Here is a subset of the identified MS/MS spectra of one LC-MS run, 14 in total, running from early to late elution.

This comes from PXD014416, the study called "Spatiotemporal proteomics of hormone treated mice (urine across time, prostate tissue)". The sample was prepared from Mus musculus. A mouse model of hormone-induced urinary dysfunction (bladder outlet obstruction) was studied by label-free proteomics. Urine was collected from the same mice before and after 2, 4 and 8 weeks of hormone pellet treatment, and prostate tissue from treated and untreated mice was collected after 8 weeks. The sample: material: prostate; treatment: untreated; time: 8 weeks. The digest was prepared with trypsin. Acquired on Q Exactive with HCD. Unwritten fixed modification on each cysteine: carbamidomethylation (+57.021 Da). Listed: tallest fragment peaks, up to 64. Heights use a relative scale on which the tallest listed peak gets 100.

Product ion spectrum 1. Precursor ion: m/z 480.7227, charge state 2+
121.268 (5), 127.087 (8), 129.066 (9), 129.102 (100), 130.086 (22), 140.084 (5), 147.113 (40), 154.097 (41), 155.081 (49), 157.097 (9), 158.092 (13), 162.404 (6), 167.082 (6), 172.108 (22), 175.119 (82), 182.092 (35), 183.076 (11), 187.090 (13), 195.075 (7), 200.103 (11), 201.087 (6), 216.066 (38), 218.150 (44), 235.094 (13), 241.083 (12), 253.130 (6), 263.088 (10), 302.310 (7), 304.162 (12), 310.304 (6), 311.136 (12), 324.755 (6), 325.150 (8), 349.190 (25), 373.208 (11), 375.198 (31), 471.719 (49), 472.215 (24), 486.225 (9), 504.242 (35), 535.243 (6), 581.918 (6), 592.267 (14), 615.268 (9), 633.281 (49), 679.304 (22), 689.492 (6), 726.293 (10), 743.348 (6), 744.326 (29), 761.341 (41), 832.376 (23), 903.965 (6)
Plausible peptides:
1. QAQEEAER: very high
Identified fragments:
158.092: y1-NH3
172.108: a2
175.119: y1
182.092: b2-H2O
183.076: b2-NH3
200.103: b2
201.087: int(EA)
304.162: y2
311.136: b3-NH3
375.198: y3
471.719: prec-H2O(2+)
472.215: prec-NH3(2+)
486.225: y4-H2O
504.242: y4
615.268: y5-H2O
633.281: y5
744.326: y6-NH3
761.341: y6
832.376: y7

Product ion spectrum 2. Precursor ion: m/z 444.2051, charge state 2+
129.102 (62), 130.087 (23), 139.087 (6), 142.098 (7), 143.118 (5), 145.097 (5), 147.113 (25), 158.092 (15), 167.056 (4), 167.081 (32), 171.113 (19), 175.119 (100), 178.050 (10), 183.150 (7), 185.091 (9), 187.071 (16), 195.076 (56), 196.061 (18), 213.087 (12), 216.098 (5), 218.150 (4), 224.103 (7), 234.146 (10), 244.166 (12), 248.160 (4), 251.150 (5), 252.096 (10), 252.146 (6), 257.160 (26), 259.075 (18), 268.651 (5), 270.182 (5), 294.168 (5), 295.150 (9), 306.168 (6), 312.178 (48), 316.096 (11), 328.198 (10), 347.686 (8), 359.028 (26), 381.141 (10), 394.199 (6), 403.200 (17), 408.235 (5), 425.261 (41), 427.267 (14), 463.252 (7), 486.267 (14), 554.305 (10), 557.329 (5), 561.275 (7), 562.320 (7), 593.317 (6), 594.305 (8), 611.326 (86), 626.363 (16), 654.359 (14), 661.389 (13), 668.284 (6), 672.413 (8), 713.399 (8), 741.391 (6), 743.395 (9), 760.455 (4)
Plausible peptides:
1. EM[Oxidation]GEIHR: very high
Identified fragments:
158.092: y1-NH3
175.119: y1
213.087: b2-CH4SO
259.075: b2-H2O
268.651: y4-H2O(2+)
294.168: y2-H2O
295.150: y2-NH3
306.168: y5(2+)
312.178: y2
316.096: b3-H2O
408.235: y3-NH3
425.261: y3
554.305: y4
593.317: y5-H2O
594.305: y5-NH3
611.326: y5
Apparently also in the isolation window: KVVVSQTK (2+, m/z 444.78): y1 147.113, y2 248.160, y4 463.252, y5 562.320, y6 661.389, y7 760.455

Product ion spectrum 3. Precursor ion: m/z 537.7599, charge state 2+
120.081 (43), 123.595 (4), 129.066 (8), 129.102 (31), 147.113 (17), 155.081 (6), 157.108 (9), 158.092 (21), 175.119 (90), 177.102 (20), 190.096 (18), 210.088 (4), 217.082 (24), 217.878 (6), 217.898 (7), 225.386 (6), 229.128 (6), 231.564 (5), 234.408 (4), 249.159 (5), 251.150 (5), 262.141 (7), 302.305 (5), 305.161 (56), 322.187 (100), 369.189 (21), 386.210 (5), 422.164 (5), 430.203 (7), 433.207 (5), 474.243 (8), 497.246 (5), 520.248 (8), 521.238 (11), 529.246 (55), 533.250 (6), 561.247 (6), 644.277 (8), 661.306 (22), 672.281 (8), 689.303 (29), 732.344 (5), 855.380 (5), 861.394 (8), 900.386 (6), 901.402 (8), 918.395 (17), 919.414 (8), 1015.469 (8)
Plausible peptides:
1. RGESMQPNR: very high
Identified fragments:
157.108: y1-H2O
158.092: y1-NH3
175.119: y1
369.189: y3-NH3
386.210: y3
430.203: b4
497.246: y4-NH3
529.246: prec-NH3(2+)
533.250: a5
561.247: b5
661.306: a6
672.281: b6-NH3
689.303: b6
732.344: y6
861.394: y7
900.386: b8
918.395: y8

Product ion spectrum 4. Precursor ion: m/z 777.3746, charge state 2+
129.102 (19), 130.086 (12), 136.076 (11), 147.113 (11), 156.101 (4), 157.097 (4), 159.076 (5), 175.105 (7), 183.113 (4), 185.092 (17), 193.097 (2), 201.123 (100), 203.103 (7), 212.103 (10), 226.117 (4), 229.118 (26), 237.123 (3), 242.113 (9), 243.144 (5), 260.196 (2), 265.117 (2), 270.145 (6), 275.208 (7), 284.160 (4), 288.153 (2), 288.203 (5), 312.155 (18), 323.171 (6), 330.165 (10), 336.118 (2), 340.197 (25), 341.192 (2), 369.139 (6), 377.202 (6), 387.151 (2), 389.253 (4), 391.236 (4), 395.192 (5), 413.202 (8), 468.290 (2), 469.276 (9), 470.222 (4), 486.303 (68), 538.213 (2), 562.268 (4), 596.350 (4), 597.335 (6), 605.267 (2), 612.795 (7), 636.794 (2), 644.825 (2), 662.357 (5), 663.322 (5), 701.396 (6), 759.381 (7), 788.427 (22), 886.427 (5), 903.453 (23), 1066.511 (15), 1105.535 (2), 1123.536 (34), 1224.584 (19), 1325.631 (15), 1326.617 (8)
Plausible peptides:
1. DITTGYDSSQPNKK: very high
Identified fragments:
129.102: y1-H2O
130.086: y1-NH3
136.076: immonium Y
147.113: y1
159.076: int(TG)
185.092: int(TT-H2O)
201.123: a2
203.103: int(TT)
212.103: int(PN)
226.117: int(QP)
229.118: b2
243.144: int(NK)
275.208: y2
312.155: b3-H2O
330.165: b3
336.118: int(GYD)
340.197: int(PNK)
389.253: y3
413.202: b4-H2O
468.290: y4-H2O
469.276: y4-NH3
470.222: b5-H2O
486.303: y4
562.268: y10(2+)
597.335: y5-NH3
612.795: y11(2+)
663.322: y12(2+)
701.396: y6
788.427: y7
886.427: y8-NH3
903.453: y8
1066.511: y9
1105.535: y10-H2O
1123.536: y10
1224.584: y11
1325.631: y12

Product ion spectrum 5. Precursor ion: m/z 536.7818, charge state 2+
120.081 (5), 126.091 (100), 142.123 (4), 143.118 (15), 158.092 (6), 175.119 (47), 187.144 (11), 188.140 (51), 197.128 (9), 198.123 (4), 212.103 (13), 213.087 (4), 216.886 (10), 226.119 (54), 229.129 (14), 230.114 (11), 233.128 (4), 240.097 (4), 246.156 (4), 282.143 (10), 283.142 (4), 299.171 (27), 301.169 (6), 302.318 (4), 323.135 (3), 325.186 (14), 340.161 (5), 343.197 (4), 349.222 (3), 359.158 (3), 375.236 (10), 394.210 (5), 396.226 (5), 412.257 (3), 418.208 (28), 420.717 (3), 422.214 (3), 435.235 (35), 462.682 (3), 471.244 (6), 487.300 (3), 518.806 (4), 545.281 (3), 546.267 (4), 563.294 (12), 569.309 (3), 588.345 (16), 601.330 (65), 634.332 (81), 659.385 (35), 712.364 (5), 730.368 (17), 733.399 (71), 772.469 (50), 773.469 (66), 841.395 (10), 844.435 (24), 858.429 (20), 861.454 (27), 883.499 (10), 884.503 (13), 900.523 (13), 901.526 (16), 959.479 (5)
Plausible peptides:
1. GGPQVAQPYR: very high
Identified fragments:
158.092: y1-NH3
175.119: y1
212.103: b3
283.142: int(GPQ)
299.171: int(QVA)
323.135: b4-NH3
325.186: int(PQV)
340.161: b4
396.226: int(PQVA)
418.208: y3-NH3
435.235: y3
471.244: y8-NH3(2+)
545.281: y4-H2O
546.267: y4-NH3
563.294: y4
634.332: y5
733.399: y6
844.435: y7-NH3
861.454: y7

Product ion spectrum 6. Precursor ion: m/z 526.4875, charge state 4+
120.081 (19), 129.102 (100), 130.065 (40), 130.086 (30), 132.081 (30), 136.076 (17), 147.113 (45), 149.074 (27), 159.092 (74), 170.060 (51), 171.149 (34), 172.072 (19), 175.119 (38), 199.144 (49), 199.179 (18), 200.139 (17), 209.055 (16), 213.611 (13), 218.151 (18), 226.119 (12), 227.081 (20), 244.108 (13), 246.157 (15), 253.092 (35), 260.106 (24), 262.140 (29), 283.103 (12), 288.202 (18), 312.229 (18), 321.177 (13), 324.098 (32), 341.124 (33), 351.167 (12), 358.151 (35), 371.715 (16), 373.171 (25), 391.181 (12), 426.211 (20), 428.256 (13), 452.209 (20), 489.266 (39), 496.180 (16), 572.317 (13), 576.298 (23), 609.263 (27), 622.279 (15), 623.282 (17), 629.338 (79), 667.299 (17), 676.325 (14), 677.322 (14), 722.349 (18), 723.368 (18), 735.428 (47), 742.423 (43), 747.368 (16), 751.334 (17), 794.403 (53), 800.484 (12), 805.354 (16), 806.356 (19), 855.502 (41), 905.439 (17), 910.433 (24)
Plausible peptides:
1. WGNINANGNDHYNNKEDK: high
Identified fragments:
129.102: y1-H2O
130.086: y1-NH3
136.076: immonium Y
147.113: y1
159.092: immonium W
244.108: b2
262.140: y2
341.124: b3-NH3
358.151: b3
373.171: y3-H2O
391.181: y3
667.299: y11(2+)
747.368: y6
910.433: y7
Apparently also in the isolation window: VVLIGGKPDR (2+, m/z 527.32): y1 175.119, b2 199.144, b3 312.229, y5 572.317, y6 629.338, y7 742.423, y8 855.502

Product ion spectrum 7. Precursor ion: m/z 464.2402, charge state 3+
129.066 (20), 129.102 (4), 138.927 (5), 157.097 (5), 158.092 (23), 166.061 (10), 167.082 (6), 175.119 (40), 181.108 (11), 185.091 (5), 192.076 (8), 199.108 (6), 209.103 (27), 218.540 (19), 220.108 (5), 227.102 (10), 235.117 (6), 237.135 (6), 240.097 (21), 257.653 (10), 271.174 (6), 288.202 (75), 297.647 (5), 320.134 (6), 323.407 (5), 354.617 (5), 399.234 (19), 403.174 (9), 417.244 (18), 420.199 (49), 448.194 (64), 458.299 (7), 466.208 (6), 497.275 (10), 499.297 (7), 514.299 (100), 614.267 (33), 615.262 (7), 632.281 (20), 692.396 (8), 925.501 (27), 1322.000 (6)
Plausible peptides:
1. EQAHPSLNPELR: high
Identified fragments:
157.097: int(PS-CO)
158.092: y1-NH3
167.082: int(PS-H2O)
175.119: y1
181.108: int(AH-CO)
185.091: int(PS)
199.108: int(PE-CO)
209.103: int(AH)
227.102: int(PE)
235.117: int(HP)
240.097: b2-H2O
257.653: y4(2+)
271.174: y2-NH3
288.202: y2
399.234: y3-H2O
417.244: y3
448.194: b4-H2O
466.208: b4
497.275: y4-NH3
514.299: y4
632.281: b6-H2O
925.501: y8

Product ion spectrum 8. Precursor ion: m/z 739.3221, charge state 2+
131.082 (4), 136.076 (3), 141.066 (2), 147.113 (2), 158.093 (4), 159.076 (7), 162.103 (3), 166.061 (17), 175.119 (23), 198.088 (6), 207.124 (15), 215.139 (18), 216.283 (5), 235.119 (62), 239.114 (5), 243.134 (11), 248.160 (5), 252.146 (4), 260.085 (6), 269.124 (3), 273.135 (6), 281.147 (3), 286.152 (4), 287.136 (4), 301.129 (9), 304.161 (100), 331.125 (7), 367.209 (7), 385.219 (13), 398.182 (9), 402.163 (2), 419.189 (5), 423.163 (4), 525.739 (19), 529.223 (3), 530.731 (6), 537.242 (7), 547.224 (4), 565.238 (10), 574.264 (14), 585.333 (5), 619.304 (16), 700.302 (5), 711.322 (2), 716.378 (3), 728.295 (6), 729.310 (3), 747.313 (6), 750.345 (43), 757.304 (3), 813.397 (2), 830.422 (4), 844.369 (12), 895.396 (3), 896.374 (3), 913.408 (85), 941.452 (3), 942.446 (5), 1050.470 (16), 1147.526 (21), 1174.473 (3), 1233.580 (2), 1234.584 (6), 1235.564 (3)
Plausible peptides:
1. ASGDPHYMSLDER: very high
Identified fragments:
131.082: a2
136.076: immonium Y
141.066: b2-H2O
158.093: y1-NH3
159.076: b2
175.119: y1
198.088: b3-H2O
207.124: int(PH-CO)
235.119: int(PH)
273.135: int(HY-CO)
286.152: y2-H2O
287.136: y2-NH3
301.129: int(HY)
304.161: y2
331.125: b4
398.182: int(PHY)
402.163: y3-NH3
419.189: y3
525.739: y8(2+)
529.223: int(PHYM)
537.242: a6
547.224: b6-H2O
565.238: b6
574.264: y9(2+)
619.304: y5
700.302: a7
728.295: b7
750.345: y6
895.396: y7-H2O
896.374: y7-NH3
913.408: y7
1050.470: y8
1147.526: y9
1174.473: b11
Apparently also in the isolation window: LESGMQNMSIHTK (2+, m/z 738.35): y1 147.113, b2 243.134, y2 248.160, y3 385.219, y5 585.333, y6 716.378, y7 830.422, y11 1233.580

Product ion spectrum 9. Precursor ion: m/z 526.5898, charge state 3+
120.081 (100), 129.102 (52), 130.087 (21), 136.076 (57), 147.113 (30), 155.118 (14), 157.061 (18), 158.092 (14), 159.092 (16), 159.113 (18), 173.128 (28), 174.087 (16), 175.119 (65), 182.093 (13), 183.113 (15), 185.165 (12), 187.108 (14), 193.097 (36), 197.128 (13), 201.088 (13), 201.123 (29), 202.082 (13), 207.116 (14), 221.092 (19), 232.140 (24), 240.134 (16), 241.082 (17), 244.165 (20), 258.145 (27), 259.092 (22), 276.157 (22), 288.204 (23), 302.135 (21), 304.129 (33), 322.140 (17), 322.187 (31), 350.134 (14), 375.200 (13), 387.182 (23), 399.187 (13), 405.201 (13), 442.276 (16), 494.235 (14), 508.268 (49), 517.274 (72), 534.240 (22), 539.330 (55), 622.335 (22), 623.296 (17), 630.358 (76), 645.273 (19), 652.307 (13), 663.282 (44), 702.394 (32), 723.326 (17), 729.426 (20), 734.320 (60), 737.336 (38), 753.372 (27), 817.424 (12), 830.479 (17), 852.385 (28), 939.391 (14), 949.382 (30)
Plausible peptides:
1. VSDLTTNLAEEEEK: very high
Identified fragments:
129.102: y1-H2O
130.087: y1-NH3
147.113: y1
159.113: a2
187.108: b2
258.145: y2-H2O
276.157: y2
302.135: b3
405.201: y3
534.240: y4
645.273: y5-H2O
663.282: y5
734.320: y6
Apparently also in the isolation window: GYTVLGVEGR (2+, m/z 525.78): y1 175.119, b2 221.092, y2 232.140, b3 322.140, y5 517.274, y6 630.358, y7 729.426

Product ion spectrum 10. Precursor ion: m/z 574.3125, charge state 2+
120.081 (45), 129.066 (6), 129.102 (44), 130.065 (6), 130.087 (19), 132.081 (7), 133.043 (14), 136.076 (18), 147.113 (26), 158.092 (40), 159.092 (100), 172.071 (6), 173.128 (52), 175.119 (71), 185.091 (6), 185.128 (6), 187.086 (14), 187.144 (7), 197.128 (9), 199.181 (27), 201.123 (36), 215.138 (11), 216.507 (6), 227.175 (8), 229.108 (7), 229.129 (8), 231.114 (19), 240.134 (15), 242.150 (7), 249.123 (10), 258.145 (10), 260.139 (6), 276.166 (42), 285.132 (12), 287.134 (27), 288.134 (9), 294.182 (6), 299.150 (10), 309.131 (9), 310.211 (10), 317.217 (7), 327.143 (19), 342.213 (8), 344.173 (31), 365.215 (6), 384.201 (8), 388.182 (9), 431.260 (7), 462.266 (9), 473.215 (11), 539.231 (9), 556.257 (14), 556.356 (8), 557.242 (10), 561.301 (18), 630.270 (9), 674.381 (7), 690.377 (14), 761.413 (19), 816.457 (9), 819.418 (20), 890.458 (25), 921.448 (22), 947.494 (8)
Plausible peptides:
1. SLMNSAINGIK: high
Identified fragments:
129.102: y1-H2O
130.087: y1-NH3
147.113: y1
173.128: a2
201.123: b2
317.217: y3
431.260: y4
816.457: y8
947.494: y9

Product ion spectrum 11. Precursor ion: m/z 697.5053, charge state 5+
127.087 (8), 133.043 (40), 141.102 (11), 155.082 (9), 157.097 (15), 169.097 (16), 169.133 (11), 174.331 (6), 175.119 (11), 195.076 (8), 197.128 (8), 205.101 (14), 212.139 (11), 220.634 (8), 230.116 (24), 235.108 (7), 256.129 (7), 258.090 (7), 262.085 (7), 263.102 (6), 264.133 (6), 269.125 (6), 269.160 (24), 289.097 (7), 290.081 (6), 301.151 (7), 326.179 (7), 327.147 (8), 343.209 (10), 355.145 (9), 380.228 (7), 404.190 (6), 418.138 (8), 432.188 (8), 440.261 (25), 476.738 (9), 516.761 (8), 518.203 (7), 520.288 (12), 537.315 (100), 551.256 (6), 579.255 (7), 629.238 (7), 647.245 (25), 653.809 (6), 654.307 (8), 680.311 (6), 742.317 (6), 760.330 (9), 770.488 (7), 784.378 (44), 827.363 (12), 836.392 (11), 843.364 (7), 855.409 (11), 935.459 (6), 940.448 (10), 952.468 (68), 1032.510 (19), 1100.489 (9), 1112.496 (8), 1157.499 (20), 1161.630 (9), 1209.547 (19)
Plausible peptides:
1. TQAGCEITCPVNSHYELCGPPCPASCPPPAR: very high
Identified fragments:
127.087: int(GP-CO)
133.043: immonium C(cam)
141.102: int(PA-CO)
155.082: int(GP)
169.097: int(PA)
169.133: int(PV-CO)
175.119: y1
197.128: int(PV)
220.634: y4(2+)
230.116: b2
256.129: int(PAS)
258.090: int(CP)
262.085: int(TC)
269.160: y5(2+)
289.097: int(AGC)
290.081: int(CE)
301.151: b3
326.179: y3-NH3
343.209: y3
355.145: int(PPC)
418.138: int(AGCE)
440.261: y4
476.738: y9(2+)
518.203: b5
520.288: y5-NH3
537.315: y5
629.238: b6-H2O
647.245: b6
653.809: y12(2+)
654.307: y12(2+)+i
680.311: y6-NH3
742.317: b7-H2O
760.330: b7
784.378: y7
843.364: b8-H2O
855.409: y8
952.468: y9
1112.496: y10
1209.547: y11

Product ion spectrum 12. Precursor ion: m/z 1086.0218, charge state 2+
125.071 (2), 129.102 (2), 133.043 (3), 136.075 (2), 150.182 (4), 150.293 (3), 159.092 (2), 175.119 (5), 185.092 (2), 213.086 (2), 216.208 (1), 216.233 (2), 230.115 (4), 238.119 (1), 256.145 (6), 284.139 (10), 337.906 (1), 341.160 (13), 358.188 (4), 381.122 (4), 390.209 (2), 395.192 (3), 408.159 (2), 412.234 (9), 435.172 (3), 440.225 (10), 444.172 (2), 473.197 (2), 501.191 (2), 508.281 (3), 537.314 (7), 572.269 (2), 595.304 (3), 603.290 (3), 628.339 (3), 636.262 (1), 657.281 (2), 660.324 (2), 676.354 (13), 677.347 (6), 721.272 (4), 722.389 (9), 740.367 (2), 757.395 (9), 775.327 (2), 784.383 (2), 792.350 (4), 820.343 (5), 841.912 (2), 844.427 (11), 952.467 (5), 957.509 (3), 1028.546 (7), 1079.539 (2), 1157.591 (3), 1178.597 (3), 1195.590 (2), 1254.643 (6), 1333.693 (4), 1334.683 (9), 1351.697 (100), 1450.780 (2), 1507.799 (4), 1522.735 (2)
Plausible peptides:
1. YGCPWGVPPEAISPGNVQSR: very high
Identified fragments:
133.043: immonium C(cam)
136.075: immonium Y
159.092: immonium W
175.119: y1
185.092: int(SP)
256.145: int(PW-CO)
284.139: int(PW)
341.160: int(PWG)
381.122: b3
390.209: y3
395.192: int(PPEA)
444.172: int(CPW)
501.191: int(GCPW)
595.304: int(PPEAIS)
676.354: y13(2+)
721.272: b6
740.367: y7-NH3
757.395: y7
792.350: a7
820.343: b7
844.427: y8
957.509: y9
1028.546: y10
1157.591: y11
1254.643: y12
1333.693: y13-H2O
1351.697: y13
1507.799: y15

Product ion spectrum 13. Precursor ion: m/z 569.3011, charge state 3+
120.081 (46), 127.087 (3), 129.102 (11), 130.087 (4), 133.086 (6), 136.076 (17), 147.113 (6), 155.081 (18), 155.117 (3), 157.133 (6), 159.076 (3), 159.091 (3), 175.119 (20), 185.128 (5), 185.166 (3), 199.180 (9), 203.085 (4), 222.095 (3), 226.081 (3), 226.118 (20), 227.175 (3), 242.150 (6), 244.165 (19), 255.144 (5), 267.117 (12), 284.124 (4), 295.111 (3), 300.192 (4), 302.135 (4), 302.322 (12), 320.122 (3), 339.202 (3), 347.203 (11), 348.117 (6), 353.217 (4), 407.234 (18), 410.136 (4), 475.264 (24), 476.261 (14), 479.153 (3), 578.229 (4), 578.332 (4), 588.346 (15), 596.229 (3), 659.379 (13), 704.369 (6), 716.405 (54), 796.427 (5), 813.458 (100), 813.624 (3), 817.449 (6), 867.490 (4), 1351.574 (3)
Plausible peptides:
1. MYDSVLALPGALQATR: very high
Identified fragments:
127.087: int(PG-CO)
136.076: immonium Y
155.081: int(PG)
157.133: int(LA-CO)
175.119: y1
185.128: int(LA)
226.118: int(PGA)
242.150: int(LQ)
267.117: a2
284.124: int(DSV-H2O)
295.111: b2
300.192: int(SVL)
302.135: int(DSV)
339.202: int(ALPG)
347.203: y3
407.234: y8(2+)
410.136: b3
475.264: y4
479.153: b4-H2O
578.229: b5-H2O
588.346: y5
596.229: b5
659.379: y6
716.405: y7
796.427: y8-NH3
813.458: y8

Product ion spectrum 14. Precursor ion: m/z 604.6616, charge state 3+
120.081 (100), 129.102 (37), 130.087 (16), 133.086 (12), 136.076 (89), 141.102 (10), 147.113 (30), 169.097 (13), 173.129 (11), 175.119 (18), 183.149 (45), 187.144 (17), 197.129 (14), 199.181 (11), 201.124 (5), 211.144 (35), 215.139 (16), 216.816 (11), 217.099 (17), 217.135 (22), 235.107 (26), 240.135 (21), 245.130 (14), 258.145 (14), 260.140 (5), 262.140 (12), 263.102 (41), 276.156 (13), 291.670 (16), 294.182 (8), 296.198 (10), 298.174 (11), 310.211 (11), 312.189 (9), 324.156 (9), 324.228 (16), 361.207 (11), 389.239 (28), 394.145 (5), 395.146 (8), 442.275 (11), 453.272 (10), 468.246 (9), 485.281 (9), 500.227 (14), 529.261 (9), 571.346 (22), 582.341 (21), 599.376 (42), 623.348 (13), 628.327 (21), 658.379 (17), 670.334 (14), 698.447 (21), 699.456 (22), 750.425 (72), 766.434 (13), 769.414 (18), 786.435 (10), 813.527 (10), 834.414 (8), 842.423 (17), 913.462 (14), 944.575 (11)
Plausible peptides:
1. DGLKDVVDALQSPLVDK: very high
Identified fragments:
129.102: y1-H2O
130.087: y1-NH3
147.113: y1
258.145: a3
262.140: y2
361.207: y3
529.261: b5
571.346: y5
628.327: b6
658.379: y6
769.414: y7-NH3
786.435: y7
842.423: b8
913.462: b9